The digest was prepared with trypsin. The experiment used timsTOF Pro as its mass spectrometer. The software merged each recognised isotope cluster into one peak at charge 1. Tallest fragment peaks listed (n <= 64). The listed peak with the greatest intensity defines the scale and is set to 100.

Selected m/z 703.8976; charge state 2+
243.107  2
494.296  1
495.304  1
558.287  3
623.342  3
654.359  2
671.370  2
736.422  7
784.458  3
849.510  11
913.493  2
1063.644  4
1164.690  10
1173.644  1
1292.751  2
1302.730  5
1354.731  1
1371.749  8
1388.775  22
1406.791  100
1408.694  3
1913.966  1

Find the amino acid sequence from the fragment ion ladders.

Precursor at m/z 703.8976 and 2+, hence neutral mass 1405.781 Da.

Here is the y series, read from the C-terminus and starting from water plus a proton (19.018):
y? 494.296: +475.278 = an unresolved gap
y? 623.342: +129.046 = E
y? 736.422: +113.080 = L/I
y? 849.510: +113.088 = L/I
y? 1063.644: +214.134 = a gap that may be L/I + T (this step gives no order)
y? 1164.690: +101.046 = T
y? 1292.751: +128.061 = Q
From the end of the y ladder to the whole peptide (MH+): 114.04 = N

b series | from N-terminus | start H+ (1.007):
b2 243.107: +242.100 = a gap that may be N + Q (this step gives no order)
b? 558.287: +315.180 = an unresolved gap
b? 671.370: +113.083 = L/I
b? 784.458: +113.088 = L/I
b? 913.493: +129.035 = E
b? 1173.644: +260.151 = a gap that may be F + L/I (this step gives no order)
From the last b ion up to MH+ less water: 215.13 = a gap that may be K + S (this step gives no order)

Together the steps give NQT[214.134 Da]LLE[260.151 Da][215.13 Da], with each open stretch written as its mass. Each L may be isoleucine.

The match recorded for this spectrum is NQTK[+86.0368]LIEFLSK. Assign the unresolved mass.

- K[+86.0368]: calculated 214.132, observed 214.134
- FL: calculated 260.152, observed 260.151
- SK: calculated 215.127, observed 215.13
Total: 1405.782 Da calculated, 1405.781 Da from the precursor.

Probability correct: 0.90
Ions assigned:
243.107 → b2
494.296 → y4
558.287 → b4
623.342 → y5
671.370 → b5
736.422 → y6
784.458 → b6
849.510 → y7
913.493 → b7
1063.644 → y8
1164.690 → y9
1173.644 → b9
1292.751 → y10
1406.791 → p